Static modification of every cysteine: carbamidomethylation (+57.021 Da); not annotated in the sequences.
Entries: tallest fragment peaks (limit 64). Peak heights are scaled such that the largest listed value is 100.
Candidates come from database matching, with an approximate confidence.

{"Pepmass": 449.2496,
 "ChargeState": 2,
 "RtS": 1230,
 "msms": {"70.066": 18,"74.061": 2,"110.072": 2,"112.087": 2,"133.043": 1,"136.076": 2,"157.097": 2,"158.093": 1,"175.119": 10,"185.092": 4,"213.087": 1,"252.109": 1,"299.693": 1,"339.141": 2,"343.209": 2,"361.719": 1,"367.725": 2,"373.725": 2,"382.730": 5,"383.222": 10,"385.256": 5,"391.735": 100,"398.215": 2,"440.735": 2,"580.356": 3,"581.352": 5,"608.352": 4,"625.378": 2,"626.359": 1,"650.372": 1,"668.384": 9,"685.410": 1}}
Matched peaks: 175.119: y1 +R, 385.256: y3 +PL, 299.693: y5^2 +GR, 685.410: y6 +S, 343.209: y6^2, 391.735: y7^2 +P, 213.087: b2 +DP, 158.093: y1-17, 581.352: y5-17, 668.384: y6-17, 382.730: y7-18^2, 383.222: y7-17^2, 185.092: a2, 440.735: precursor-17^2, 398.215: int(PSGR), 608.352: int(PSGRPL), 70.066: imm(P), 112.087: imm(R-17)
Candidates:
- DPSGRPLR [99%]
Modifications: none; Monoisotopic mass: 896.4828 Da; From protein: Transcription factor p65 (RELA, Q04206); Location: 167-174; Stretches of unproven order: G4-R5, P6-L7

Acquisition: Material from Homo sapiens was analysed. Protein cleavage by trypsin. Instrument used: Q Exactive HF. Fragmentation used: CID.